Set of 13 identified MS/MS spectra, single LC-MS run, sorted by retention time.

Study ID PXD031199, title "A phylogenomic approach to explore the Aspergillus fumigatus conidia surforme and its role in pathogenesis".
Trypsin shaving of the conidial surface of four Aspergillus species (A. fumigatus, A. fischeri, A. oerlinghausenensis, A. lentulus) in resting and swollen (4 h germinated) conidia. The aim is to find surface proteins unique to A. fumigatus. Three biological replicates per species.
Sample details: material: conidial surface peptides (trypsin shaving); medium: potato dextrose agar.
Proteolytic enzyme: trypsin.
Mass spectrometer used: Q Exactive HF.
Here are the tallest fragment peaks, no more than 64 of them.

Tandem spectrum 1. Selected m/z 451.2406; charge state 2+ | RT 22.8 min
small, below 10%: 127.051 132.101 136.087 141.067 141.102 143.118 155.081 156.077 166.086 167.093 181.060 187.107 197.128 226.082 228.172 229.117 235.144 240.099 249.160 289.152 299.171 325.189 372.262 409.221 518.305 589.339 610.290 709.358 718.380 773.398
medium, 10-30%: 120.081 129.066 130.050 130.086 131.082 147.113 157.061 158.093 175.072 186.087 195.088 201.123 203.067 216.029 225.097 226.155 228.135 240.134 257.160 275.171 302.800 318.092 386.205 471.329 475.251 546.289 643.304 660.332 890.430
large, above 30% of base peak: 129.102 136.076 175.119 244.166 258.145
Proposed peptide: GALNAAEQK (high)
Mods: none; Precursor error: +0.2 ppm; Share of listed intensity explained: 33%; Backbone bonds with an ion: 6 of 8; Neutral mass: 900.467 Da; Specificity: one end was not made by the enzyme
Interpreted peaks:
b2: 129.066
y1-H2O: 129.102
y1-NH3: 130.086
y1: 147.113
y2-H2O: 257.160
y2-NH3: 258.145
y2: 275.171
internal ALN: 299.171
y3-H2O: 386.205
b5-H2O: 409.221
y4: 475.251
y5: 546.289
y6-NH3: 643.304
y6: 660.332

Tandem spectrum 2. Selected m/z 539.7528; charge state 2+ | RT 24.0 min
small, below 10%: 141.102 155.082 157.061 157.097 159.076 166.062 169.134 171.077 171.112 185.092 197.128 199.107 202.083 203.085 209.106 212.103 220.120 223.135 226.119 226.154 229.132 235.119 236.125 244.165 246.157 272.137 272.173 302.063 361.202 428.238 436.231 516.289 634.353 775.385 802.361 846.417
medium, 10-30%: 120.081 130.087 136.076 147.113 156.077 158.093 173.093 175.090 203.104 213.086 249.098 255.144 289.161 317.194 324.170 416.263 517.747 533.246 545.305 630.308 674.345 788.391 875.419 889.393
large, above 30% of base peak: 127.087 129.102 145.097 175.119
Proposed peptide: AMSNEEVAAR with an M+1 precursor (high)
Mods: none; Share of listed intensity explained: 24%; Backbone bonds with an ion: 8 of 9; Neutral mass: 1077.491 Da (M+1 peak)
Interpreted peaks:
y1-NH3: 158.093
a2: 175.090
y1: 175.119
b2: 203.085
y2-NH3: 229.132
y2: 246.157
y3: 317.194
y4: 416.263
y5: 545.305
y6: 674.345
y7: 788.391
y8: 875.419

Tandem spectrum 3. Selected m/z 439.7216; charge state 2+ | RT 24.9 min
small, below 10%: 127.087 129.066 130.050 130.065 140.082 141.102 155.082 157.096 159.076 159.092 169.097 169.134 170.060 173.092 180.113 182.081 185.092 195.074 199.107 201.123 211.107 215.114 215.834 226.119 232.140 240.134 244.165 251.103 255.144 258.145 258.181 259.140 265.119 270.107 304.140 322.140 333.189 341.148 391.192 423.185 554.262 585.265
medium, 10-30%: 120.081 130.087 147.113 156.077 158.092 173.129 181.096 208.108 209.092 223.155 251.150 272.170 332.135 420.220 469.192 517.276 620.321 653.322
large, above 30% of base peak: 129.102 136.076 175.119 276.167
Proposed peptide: QPVYDTR (high)
Mods: none; Precursor error: -0.8 ppm; Share of listed intensity explained: 32%; Backbone bonds with an ion: 5 of 6; Neutral mass: 877.429 Da; Specificity: one end was not made by the enzyme
Interpreted peaks:
immonium Y: 136.076
y1-NH3: 158.092
y1: 175.119
b2-H2O: 208.108
b2-NH3: 209.092
b2: 226.119
y2-NH3: 259.140
y2: 276.167
y3: 391.192
y4: 554.262
b5-H2O: 585.265
y5: 653.322

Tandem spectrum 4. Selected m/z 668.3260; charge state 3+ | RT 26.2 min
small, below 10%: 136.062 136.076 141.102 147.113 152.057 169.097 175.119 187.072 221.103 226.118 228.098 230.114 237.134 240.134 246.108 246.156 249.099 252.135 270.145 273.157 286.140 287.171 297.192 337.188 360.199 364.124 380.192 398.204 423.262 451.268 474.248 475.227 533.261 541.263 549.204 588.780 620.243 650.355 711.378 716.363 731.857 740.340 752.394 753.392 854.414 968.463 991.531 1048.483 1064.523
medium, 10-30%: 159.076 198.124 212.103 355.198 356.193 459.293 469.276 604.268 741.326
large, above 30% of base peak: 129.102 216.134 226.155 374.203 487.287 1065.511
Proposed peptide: DAPKEPATQPNLHEN(deam)NAR (fairly high); else DAPKEPATQPNLHENN(deam)AR (very low)
These differ only in where the modification sits.
Mods: deamidation on N15; Precursor error: +2.9 ppm; Share of listed intensity explained: 27%; Backbone bonds with an ion: 11 of 17; Neutral mass: 2001.956 Da
Interpreted peaks, assuming the first:
a2: 159.076
y1: 175.119
b2: 187.072
y2: 246.156
internal PAT-H2O: 252.135
internal PAT: 270.145
internal APK: 297.192
internal PKE-H2O: 337.188
internal PKE: 355.198
y3: 360.199
internal LHE: 380.192
internal PATQ: 398.204
y4: 475.227
y9^2+: 533.261
b5: 541.263
y10-NH3^2+: 588.780
y5: 604.268
y13^2+: 731.857
y6: 741.326
y7: 854.414
y8: 968.463
y9-NH3: 1048.483
y9: 1065.511

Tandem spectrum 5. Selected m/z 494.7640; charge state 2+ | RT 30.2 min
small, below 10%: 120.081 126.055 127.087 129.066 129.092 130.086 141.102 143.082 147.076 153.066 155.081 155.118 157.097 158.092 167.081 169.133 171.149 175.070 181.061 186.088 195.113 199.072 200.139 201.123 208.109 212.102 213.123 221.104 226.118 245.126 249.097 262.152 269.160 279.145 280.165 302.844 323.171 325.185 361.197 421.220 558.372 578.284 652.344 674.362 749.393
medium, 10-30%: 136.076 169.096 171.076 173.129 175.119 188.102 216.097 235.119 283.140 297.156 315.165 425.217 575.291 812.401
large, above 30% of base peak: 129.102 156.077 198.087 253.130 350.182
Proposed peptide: NTVVGPAPPH (high)
Mods: none; Precursor error: -0.3 ppm; Share of listed intensity explained: 61%; Backbone bonds with an ion: 7 of 9; Neutral mass: 987.513 Da; Specificity: one end was not made by the enzyme
Interpreted peaks:
internal GP-CO: 127.087
internal VG-CO: 129.102
internal PA-CO: 141.102
internal GP: 155.081
y1: 156.077
internal VG: 157.097
internal PA: 169.096
internal TV-CO: 173.129
a2: 188.102
internal PP: 195.113
b2-H2O: 198.087
b2-NH3: 199.072
internal TV: 201.123
b2: 216.097
internal GPA: 226.118
y2-H2O: 235.119
y2: 253.130
b3-H2O: 297.156
b3: 315.165
internal GPAP: 323.171
internal VGPA: 325.185
y3: 350.182
y4: 421.220
y6: 575.291
y7: 674.362

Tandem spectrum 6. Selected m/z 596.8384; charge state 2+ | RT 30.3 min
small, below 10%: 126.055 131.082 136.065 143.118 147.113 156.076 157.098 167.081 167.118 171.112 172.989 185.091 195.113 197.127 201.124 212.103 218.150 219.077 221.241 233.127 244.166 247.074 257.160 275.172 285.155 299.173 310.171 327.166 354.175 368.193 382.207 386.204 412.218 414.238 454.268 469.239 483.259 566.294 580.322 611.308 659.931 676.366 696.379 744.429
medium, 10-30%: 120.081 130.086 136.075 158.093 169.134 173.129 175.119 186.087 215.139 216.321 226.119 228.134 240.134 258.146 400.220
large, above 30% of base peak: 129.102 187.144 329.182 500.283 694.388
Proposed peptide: TLNAVPPPQQK (high)
Mods: none; Precursor error: +0.9 ppm; Share of listed intensity explained: 65%; Backbone bonds with an ion: 8 of 10; Neutral mass: 1191.662 Da; Specificity: one end was not made by the enzyme
Interpreted peaks:
y1-H2O: 129.102
y1-NH3: 130.086
internal AV-CO: 143.118
y1: 147.113
internal NA-CO: 158.093
internal PP-CO: 167.118
internal AV: 171.112
internal NA: 186.087
a2: 187.144
internal PP: 195.113
b2-H2O: 197.127
b2: 215.139
internal PQ: 226.119
internal LN: 228.134
y2-H2O: 257.160
y2-NH3: 258.146
y2: 275.172
internal NAV: 285.155
y5^2+: 299.173
b3: 329.182
internal PQQ: 354.175
b4-H2O: 382.207
y3-NH3: 386.204
b4: 400.220
y4-NH3: 483.259
y4: 500.283
b7-NH3: 676.366
y6: 694.388

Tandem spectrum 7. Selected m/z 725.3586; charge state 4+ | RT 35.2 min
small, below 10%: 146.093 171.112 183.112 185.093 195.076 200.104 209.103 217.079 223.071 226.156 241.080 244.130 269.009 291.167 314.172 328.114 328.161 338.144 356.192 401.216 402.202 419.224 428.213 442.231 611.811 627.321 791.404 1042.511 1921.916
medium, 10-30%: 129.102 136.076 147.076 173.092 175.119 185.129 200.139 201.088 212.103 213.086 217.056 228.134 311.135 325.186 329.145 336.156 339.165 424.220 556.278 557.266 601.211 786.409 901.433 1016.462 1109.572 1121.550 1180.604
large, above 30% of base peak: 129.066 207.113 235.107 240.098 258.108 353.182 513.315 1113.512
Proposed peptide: EQLAEQVQQAQQAEHAPKQEAHQGSK (fairly high)
Mods: none; Precursor error: +1.3 ppm; Share of listed intensity explained: 34%; Backbone bonds with an ion: 8 of 25; Neutral mass: 2897.405 Da; Specificity: one end was not made by the enzyme
Interpreted peaks:
y1-H2O: 129.102
b2-H2O: 240.098
b2-NH3: 241.080
b2: 258.108
y3: 291.167
internal AEQ-H2O: 311.135
internal LAE: 314.172
internal QQA: 328.161
internal AEQ: 329.145
internal AEH: 338.144
b3-H2O: 353.182
internal QVQ: 356.192
y4-H2O: 401.216
y4-NH3: 402.202
y4: 419.224
b4-H2O: 424.220
internal AEQV: 428.213
b4: 442.231
y5: 556.278
y6: 627.321
y19-NH3^2+: 1042.511
y10: 1109.572
y11: 1180.604

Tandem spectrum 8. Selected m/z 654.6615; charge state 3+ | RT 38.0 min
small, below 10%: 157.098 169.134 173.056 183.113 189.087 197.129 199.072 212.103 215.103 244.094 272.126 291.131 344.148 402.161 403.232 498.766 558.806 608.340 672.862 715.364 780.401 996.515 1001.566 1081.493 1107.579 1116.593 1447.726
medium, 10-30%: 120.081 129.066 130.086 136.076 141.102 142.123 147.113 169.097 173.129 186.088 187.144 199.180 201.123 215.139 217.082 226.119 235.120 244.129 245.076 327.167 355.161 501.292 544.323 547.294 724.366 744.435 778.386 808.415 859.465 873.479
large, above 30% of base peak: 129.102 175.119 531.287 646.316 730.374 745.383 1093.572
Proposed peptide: ITDGQPAGEPHDTVANAIR (fairly high)
Mods: none; Precursor error: +1.2 ppm; Share of listed intensity explained: 29%; Backbone bonds with an ion: 8 of 18; Neutral mass: 1960.963 Da; Specificity: one end was not made by the enzyme
Interpreted peaks:
y1: 175.119
a2: 187.144
b2-H2O: 197.129
b2: 215.139
internal PAG: 226.119
internal PAGE: 355.161
internal TDGQ: 402.161
y9^2+: 498.766
y5: 544.323
y10^2+: 547.294
y14-H2O^2+: 715.364
y14^2+: 724.366
y7: 744.435
y8: 859.465
y9: 996.515
y10: 1093.572
y14: 1447.726

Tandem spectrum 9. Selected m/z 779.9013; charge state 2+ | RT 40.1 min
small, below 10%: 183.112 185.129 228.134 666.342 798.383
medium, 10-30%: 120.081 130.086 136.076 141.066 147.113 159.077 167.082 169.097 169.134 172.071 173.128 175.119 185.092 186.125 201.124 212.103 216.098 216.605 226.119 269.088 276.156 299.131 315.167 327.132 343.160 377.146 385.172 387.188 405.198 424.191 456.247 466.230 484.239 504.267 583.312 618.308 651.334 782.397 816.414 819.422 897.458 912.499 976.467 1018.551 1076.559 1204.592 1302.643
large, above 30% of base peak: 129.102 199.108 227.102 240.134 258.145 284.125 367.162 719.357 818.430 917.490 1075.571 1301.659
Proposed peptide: ASVPEGTVVTNVEEK (high)
Mods: none; Precursor error: -0.4 ppm; Share of listed intensity explained: 69%; Backbone bonds with an ion: 12 of 14; Neutral mass: 1557.788 Da; Specificity: one end was not made by the enzyme
Interpreted peaks:
y1-H2O: 129.102
y1-NH3: 130.086
b2-H2O: 141.066
y1: 147.113
b2: 159.077
internal TV-CO: 173.128
internal TV-H2O: 183.112
internal PE-CO: 199.108
internal TV: 201.124
internal TN: 216.098
internal PE: 227.102
b3-H2O: 240.134
b3: 258.145
y2: 276.156
internal PEG: 284.125
internal VTN: 315.167
internal NVE: 343.160
internal PEGT: 385.172
y3-H2O: 387.188
y3: 405.198
a5: 456.247
b5-H2O: 466.230
b5: 484.239
y4: 504.267
internal PEGTVV: 583.312
y5: 618.308
y12^2+: 651.334
y6: 719.357
y7: 818.430
y8: 917.490
y9: 1018.551
y10: 1075.571
y12: 1301.659

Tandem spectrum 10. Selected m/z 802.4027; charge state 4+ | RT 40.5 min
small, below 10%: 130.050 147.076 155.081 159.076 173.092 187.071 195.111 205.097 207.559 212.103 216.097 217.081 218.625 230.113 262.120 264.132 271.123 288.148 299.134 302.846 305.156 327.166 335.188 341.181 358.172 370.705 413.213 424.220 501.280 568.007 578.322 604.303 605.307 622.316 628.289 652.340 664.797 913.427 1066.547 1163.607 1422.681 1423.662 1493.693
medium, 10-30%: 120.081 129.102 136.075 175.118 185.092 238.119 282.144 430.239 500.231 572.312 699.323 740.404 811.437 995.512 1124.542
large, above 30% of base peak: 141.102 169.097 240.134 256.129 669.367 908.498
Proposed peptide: MRPDQAPAKEPSNPPSPAATPASPAAPAAPASR (high)
Mods: none; Precursor error: -3.8 ppm; Share of listed intensity explained: 76%; Backbone bonds with an ion: 17 of 32; Source protein: Probable RNA-binding protein sce3 (ALT_3464, A0AAN4T9I1); Position in protein: 291-323; Neutral mass: 3205.582 Da
Interpreted peaks:
internal AP-CO: 141.102
internal AT-H2O: 155.081
internal AS: 159.076
internal AP: 169.097
internal AT: 173.092
y1: 175.118
internal PS: 185.092
internal PP: 195.111
internal NP: 212.103
internal SPA-H2O: 238.119
internal APA: 240.134
internal SPA: 256.129
internal PPS-H2O: 264.132
b2-NH3: 271.123
internal PPS: 282.144
b2: 288.148
internal PSN: 299.134
internal SPAA: 327.166
y7^2+: 335.188
internal PAAT: 341.181
y8^2+: 370.705
y4-NH3: 413.213
internal PSPAA: 424.220
y4: 430.239
b4: 500.231
y5: 501.280
y6: 572.312
b5: 628.289
y7-NH3: 652.340
y7: 669.367
b6: 699.323
y8: 740.404
y9: 811.437
y10: 908.498
b9: 995.512
y12: 1066.547
b10: 1124.542
y13: 1163.607
b13: 1422.681

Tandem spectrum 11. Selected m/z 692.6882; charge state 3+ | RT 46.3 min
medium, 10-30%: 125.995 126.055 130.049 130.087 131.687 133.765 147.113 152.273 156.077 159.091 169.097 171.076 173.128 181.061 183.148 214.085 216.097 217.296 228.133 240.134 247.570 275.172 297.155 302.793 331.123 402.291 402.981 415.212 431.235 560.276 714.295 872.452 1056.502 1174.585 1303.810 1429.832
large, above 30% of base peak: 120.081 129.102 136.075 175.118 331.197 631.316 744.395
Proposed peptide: SQDYGAKALAAQQLAEQQR (fairly high)
Mods: none; Precursor error: +1.5 ppm; Share of listed intensity explained: 32%; Backbone bonds with an ion: 8 of 18; Neutral mass: 2075.043 Da; Specificity: one end was not made by the enzyme
Interpreted peaks:
immonium Y: 136.075
y1: 175.118
b2: 216.097
b3: 331.123
y3: 431.235
y4: 560.276
y5: 631.316
y6: 744.395
y7: 872.452

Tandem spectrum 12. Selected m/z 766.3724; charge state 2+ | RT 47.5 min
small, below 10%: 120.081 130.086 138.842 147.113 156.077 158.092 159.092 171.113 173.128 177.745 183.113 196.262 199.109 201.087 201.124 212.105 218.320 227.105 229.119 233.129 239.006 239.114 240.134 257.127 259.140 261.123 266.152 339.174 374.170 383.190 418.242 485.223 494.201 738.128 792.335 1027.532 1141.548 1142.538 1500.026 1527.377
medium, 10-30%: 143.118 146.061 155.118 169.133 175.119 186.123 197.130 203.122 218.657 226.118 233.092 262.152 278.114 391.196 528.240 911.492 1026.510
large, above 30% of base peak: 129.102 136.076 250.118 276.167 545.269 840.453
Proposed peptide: NYLDDAPVVPGDTR (high)
Mods: none; Precursor error: -0.8 ppm; Share of listed intensity explained: 54%; Backbone bonds with an ion: 9 of 13; Neutral mass: 1530.730 Da; Specificity: one end was not made by the enzyme
Interpreted peaks:
immonium Y: 136.076
y1-NH3: 158.092
internal PV-CO: 169.133
y1: 175.119
internal PV: 197.130
internal LD-CO: 201.124
internal LD: 229.119
a2: 250.118
y2-NH3: 259.140
y2: 276.167
b2: 278.114
b3-NH3: 374.170
internal DAPV: 383.190
b3: 391.196
y5-NH3: 528.240
y5: 545.269
y8: 840.453
y9: 911.492
y10: 1026.510
b11: 1141.548

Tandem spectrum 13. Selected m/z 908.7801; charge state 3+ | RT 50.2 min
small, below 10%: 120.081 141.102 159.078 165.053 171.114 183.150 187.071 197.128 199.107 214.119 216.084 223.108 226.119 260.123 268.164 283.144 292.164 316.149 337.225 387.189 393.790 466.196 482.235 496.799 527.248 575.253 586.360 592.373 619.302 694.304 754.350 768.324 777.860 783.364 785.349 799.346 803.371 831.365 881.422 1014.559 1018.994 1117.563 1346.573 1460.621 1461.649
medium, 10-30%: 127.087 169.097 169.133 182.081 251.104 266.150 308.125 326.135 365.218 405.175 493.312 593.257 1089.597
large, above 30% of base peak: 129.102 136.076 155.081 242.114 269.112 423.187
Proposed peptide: DAYKDTHSVDVDNHIVKPAPVPGSY (high)
Mods: none; Precursor error: -0.2 ppm; Share of listed intensity explained: 69%; Backbone bonds with an ion: 13 of 24; Neutral mass: 2723.318 Da; Specificity: one end was not made by the enzyme
Interpreted peaks:
internal PG-CO: 127.087
immonium Y: 136.076
internal PA-CO: 141.102
internal PG: 155.081
a2: 159.078
internal PA: 169.097
internal PV-CO: 169.133
y1: 182.081
b2: 187.071
internal PV: 197.128
internal PGS: 242.114
y2-H2O: 251.104
internal PAP: 266.150
internal APV: 268.164
y2: 269.112
internal YK: 292.164
y3-H2O: 308.125
y3: 326.135
internal PAPV: 365.218
y4-H2O: 405.175
y4: 423.187
internal KDTH: 482.235
b5: 593.257
y6: 619.302
b6: 694.304
b14^2+: 799.346
a7: 803.371
b7: 831.365
y10: 1014.559
b12: 1346.573
b13: 1460.621